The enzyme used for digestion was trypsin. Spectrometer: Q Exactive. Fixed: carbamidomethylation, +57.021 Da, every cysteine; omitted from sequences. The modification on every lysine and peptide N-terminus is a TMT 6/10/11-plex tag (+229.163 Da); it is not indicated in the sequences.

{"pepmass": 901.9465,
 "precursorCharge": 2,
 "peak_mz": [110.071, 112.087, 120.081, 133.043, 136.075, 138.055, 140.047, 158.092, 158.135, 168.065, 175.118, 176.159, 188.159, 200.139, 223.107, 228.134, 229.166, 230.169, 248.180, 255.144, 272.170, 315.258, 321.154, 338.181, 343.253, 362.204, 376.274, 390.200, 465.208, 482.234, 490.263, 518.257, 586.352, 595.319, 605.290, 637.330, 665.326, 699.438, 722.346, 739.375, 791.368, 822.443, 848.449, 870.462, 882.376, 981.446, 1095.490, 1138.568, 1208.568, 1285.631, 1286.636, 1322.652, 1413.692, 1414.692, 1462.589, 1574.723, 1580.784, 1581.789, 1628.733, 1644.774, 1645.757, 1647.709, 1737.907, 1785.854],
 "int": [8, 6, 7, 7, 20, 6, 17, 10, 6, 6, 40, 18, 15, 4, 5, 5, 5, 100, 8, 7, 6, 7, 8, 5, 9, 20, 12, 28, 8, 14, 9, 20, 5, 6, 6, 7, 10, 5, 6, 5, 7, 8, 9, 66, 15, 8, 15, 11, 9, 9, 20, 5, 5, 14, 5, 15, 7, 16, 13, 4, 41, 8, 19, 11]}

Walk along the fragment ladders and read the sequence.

A precursor at m/z 901.9465 with charge 2+ means a neutral mass of 1801.878 Da.

Starting from water plus a proton (19.018), the y series reads from the C-terminus:
y1 175.118: +156.100 = R
y2 338.181: +163.063 = Y
y4 482.234: +144.053 = perhaps G + S (order unknown)
y5 595.319: +113.085 = L/I
y7 822.443: +227.124 = perhaps A + R, or L/I + N, or Q + V (order unknown)
y 1138.568: +316.125 = perhaps C(+57.02) + R (order unknown)
y 1285.631: +147.063 = F
y 1413.692: +128.061 = Q
MH+ exceeds the last y ion by 389.19, corresponding to C(+57.02) with the terminal +229.16

b series, read from the N-terminus, starting from a proton (1.007):
b1 390.200: +389.193 = C(+57.02) with the terminal +229.16
b2 518.257: +128.057 = Q
b3 665.326: +147.069 = F
b4 722.346: +57.020 = G
b5 882.376: +160.030 = C(+57.02)
b6 981.446: +99.070 = V
b7 1095.490: +114.044 = N
b8 1208.568: +113.078 = L/I

That gives CQFGCVNLL<gap 144.053>YR; these steps do not settle the rest. Each L may be isoleucine.

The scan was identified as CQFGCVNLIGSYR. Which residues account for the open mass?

144.053 Da is GS, whose residues add up to 144.053.
Total: 1801.881 Da calculated, 1801.878 Da from the precursor.

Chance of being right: 99%
Identified fragments:
immonium R-NH3	112.087
immonium F	120.081
immonium C(cam)	133.043
immonium Y	136.075
y1-NH3	158.092
y1	175.118
whole tag	230.169
y2-NH3	321.154
y2	338.181
a1	362.204
b1	390.200
y4-NH3	465.208
y4	482.234
a2	490.263
b2	518.257
y5	595.319
a3	637.330
b3	665.326
b4	722.346
y7	822.443
b5	882.376
b6	981.446
b7	1095.490
y10	1138.568
b8	1208.568
y11	1285.631
y12	1413.692